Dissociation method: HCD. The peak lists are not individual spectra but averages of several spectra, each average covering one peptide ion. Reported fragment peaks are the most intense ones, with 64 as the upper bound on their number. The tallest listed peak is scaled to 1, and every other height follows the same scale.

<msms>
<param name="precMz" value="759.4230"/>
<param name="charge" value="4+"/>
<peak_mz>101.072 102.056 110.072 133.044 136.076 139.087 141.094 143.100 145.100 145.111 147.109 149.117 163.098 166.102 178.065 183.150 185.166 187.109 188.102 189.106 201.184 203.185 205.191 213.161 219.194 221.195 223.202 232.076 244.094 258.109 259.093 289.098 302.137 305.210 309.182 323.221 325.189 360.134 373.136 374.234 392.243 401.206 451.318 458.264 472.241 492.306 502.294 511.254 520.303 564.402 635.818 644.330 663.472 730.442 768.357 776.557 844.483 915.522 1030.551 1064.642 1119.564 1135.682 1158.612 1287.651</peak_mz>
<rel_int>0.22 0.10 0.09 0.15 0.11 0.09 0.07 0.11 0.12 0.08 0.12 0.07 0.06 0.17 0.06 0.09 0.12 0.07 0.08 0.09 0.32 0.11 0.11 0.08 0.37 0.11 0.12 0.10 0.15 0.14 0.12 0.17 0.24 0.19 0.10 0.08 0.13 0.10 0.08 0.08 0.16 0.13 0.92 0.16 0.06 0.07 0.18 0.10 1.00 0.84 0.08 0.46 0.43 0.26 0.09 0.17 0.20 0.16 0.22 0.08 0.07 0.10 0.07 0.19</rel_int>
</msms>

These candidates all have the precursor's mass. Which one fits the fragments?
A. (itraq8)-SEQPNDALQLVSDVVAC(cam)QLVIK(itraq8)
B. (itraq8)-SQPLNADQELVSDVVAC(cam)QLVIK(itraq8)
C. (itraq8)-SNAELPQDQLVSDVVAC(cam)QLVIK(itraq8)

The answer is B, (itraq8)-SQPLNADQELVSDVVAC(cam)QLVIK(itraq8). Matches among the b and y ions: 8 for A, 14 for B and 8 for C.

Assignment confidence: confident, 99%
Assigned peaks: 101.072 -> immonium Q | 102.056 -> immonium E | 133.044 -> immonium C(cam) | 185.166 -> LV-28 internal | 187.109 -> VS internal | 213.161 -> LV internal | 232.076 -> AC(cam) internal | 244.094 -> DQ internal | 258.109 -> QE internal | 289.098 -> C(cam)Q internal | 302.137 -> VSD internal | 305.210 -> whole tag | 325.189 -> PLN internal | 360.134 -> AC(cam)Q internal | 373.136 -> DQE internal | 392.243 -> b1 | 401.206 -> VSDV internal | 451.318 -> y1 | 492.306 -> a2 | 502.294 -> b2-18 | 511.254 -> PLNAD internal | 520.303 -> b2 | 564.402 -> y2 | 663.472 -> y3 | 730.442 -> b4 | 776.557 -> y4 | 844.483 -> b5 | 915.522 -> b6 | 1030.551 -> b7 | 1064.642 -> y6 | 1135.682 -> y7 | 1158.612 -> b8 | 1287.651 -> b9